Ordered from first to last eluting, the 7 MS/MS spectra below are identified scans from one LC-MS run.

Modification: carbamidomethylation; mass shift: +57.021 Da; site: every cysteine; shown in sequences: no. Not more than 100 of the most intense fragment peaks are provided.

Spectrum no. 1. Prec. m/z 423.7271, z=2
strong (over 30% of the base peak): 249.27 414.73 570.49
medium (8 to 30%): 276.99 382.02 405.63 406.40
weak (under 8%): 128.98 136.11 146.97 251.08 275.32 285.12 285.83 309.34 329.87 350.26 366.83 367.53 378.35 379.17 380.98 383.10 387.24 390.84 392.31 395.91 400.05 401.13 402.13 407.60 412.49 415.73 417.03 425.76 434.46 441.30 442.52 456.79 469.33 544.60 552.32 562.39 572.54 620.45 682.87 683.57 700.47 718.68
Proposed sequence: YLTGHGAK (99%)
Ions assigned:
- 249.27: a2
- 275.32: y3
- 276.99: y6-H2O^2 or b2
- 285.83: y6^2
- 350.26: a3
- 378.35: b3
- 379.17: b3 isotope
- 412.49: y4
- 414.73: precursor-H2O^2
- 469.33: y5
- 552.32: y6-H2O
- 570.49: y6
- 572.54: b5
- 683.57: y7
- 700.47: b7

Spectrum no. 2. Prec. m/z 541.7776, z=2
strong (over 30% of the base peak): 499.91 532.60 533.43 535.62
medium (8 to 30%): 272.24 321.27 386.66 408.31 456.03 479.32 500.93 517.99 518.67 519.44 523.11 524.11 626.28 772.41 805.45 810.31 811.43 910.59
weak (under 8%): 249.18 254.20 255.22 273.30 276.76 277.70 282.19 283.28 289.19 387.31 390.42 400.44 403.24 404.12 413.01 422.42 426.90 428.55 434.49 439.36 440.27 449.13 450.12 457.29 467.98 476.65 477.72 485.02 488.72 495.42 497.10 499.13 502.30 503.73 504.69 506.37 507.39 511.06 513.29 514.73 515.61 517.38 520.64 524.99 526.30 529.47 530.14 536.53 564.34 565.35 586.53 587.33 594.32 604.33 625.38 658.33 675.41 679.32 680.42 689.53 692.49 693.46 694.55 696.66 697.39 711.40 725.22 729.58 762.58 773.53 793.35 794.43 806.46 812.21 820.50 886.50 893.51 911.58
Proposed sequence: ATVNAFASSSK (99%)
Ions assigned:
- 254.20: b3-H2O
- 272.24: b3
- 321.27: y3
- 408.31: y4
- 439.36: b5-H2O
- 440.27: b5-NH3
- 456.03: y9^2
- 457.29: b5
- 479.32: y5
- 532.60: precursor-H2O^2
- 604.33: b6
- 626.28: y6
- 675.41: b7
- 697.39: y7
- 794.43: y8-NH3
- 811.43: y8
- 893.51: y9-NH3
- 910.59: y9
- 911.58: y9 isotope

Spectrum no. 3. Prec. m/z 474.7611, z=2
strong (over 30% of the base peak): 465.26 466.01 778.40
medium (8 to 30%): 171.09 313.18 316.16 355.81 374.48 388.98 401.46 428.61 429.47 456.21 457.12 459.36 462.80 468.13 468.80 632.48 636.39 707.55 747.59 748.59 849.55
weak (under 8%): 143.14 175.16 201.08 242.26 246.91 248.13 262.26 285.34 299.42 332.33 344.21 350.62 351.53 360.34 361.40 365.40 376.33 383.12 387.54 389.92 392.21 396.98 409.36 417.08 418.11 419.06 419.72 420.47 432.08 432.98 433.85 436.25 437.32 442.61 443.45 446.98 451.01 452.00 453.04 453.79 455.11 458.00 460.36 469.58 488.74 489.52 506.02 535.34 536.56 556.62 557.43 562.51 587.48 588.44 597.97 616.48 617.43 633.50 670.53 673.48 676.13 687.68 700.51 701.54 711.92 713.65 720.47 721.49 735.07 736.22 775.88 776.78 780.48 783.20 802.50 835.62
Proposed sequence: VAAAFNLDK (95%)
Ions assigned:
- 143.14: a2
- 171.09: b2
- 242.26: b3
- 262.26: y2
- 313.18: b4
- 636.39: y5
- 707.55: y6
- 778.40: y7
- 802.50: b8
- 849.55: y8

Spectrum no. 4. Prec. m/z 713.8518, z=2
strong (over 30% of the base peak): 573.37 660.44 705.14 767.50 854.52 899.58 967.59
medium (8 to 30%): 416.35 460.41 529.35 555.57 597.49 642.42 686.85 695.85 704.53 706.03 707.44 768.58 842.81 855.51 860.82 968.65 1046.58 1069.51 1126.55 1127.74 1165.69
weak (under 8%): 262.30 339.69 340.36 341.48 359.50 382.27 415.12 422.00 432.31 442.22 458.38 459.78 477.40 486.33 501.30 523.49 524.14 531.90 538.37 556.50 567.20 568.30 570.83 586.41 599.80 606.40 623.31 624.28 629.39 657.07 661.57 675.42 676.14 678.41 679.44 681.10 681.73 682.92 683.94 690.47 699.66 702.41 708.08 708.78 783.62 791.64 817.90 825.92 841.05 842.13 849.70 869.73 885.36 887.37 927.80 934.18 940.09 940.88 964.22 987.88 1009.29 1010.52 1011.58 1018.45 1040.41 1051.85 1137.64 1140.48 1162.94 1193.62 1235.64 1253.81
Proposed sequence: DSSGLLSPFNFSR (99%)
Ions assigned:
- 432.31: a5
- 442.22: b5-H2O
- 460.41: b5
- 523.49: y4
- 573.37: b6
- 642.42: b7-H2O
- 660.44: b7
- 661.57: b7 isotope
- 705.14: precursor-H2O^2
- 767.50: y6
- 768.58: y6 isotope
- 854.52: y7
- 855.51: y7 isotope
- 967.59: y8
- 968.65: y8 isotope
- 1165.69: b11
- 1235.64: b12-NH3

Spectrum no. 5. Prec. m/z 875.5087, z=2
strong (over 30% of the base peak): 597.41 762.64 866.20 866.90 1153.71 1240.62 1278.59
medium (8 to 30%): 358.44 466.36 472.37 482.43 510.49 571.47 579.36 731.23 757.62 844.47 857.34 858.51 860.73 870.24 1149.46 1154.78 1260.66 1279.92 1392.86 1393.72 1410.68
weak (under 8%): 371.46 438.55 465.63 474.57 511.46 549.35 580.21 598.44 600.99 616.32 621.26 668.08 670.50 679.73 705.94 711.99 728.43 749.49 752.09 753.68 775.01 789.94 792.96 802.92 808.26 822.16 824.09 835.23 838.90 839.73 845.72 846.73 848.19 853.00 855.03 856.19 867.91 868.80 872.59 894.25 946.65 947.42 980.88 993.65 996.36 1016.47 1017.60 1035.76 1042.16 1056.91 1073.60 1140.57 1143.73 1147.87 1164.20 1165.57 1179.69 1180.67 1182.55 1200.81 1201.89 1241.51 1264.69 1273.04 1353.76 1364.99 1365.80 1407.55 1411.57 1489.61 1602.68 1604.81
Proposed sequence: IILGLSPGELSVVNPNK (99%)
Ions assigned:
- 358.44: y3
- 472.37: y4
- 482.43: a5
- 510.49: b5
- 511.46: b5 isotope
- 571.47: y5
- 579.36: b6-H2O
- 580.21: b6-H2O isotope
- 597.41: b6
- 598.44: b6 isotope
- 670.50: y6
- 757.62: y7
- 762.64: y15^2
- 866.90: precursor-H2O^2
- 993.65: b10
- 1153.71: y11
- 1154.78: y11 isotope
- 1179.69: b12
- 1180.67: b12 isotope
- 1240.62: y12
- 1241.51: y12 isotope
- 1260.66: b13-H2O
- 1278.59: b13
- 1353.76: y13
- 1392.86: b14
- 1393.72: b14 isotope
- 1410.68: y14
- 1411.57: y14 isotope

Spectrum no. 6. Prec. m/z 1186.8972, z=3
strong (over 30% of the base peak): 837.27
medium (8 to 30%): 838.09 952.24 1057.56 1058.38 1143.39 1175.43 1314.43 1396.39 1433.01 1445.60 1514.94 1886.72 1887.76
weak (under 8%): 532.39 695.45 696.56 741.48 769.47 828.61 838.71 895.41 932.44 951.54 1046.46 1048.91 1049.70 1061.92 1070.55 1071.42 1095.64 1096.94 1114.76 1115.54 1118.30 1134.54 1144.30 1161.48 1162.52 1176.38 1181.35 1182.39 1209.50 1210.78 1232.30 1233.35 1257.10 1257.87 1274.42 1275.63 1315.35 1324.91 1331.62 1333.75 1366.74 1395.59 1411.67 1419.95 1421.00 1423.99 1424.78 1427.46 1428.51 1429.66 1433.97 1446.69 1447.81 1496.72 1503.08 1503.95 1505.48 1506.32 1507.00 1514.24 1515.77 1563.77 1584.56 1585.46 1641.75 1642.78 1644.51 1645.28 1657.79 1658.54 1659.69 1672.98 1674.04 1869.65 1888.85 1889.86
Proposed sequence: IYDYDVYNDLGNPDGGDPRPILGGSSIYPYPR (99%)
Ions assigned:
- 532.39: y4
- 695.45: y5
- 696.56: y5 isotope
- 837.27: y15^2
- 895.41: y7
- 951.54: y18^2
- 1057.56: y20^2
- 1114.76: y21^2
- 1143.39: y22^2 or b9-H2O
- 1161.48: b9
- 1162.52: b9 isotope
- 1175.43: b21^2
- 1209.50: y11
- 1257.10: y24^2
- 1274.42: b10
- 1314.43: y25^2 or b11-NH3
- 1395.59: y26^2
- 1428.51: b12-NH3
- 1429.66: b12-NH3 isotope
- 1433.01: b27^2
- 1445.60: b12
- 1446.69: b12 isotope
- 1514.24: b28^2
- 1584.56: y29^2
- 1657.79: b14
- 1886.72: b17
- 1887.76: b17 isotope

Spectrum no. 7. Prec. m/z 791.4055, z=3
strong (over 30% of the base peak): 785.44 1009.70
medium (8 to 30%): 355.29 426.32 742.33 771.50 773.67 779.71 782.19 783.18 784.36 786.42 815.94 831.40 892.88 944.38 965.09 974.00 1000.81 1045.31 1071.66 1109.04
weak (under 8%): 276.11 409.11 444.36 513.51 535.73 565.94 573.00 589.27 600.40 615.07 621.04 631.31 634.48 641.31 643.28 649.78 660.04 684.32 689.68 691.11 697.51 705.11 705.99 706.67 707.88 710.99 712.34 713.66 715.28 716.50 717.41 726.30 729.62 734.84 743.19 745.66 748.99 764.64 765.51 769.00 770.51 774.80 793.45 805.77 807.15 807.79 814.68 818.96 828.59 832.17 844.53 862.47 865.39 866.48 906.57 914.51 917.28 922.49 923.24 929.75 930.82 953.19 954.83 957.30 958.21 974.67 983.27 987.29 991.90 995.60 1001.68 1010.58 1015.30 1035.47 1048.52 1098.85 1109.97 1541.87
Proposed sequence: MVNVAQVTSNALSLINQYAAQH (99%)
Ions assigned:
- 355.29: y3
- 426.32: y4
- 444.36: b4
- 589.27: y5
- 643.28: b6
- 717.41: y6
- 742.33: b7
- 771.50: b15^2
- 785.44: precursor-H2O^3
- 815.94: y15^2
- 831.40: y7
- 892.88: b17^2
- 944.38: y8
- 965.09: y18^2 or b18-H2O^2
- 974.00: b18^2
- 1000.81: b19-H2O^2
- 1009.70: b19^2
- 1045.31: b20^2
- 1071.66: y20^2
- 1109.04: b21^2
- 1541.87: b15

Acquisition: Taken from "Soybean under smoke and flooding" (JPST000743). Conditions of this sample: organism: Glycine max. The proteins were cleaved with trypsin. Measured on LTQ Orbitrap. Low-resolution MS/MS; allow 0.5 m/z on fragment masses.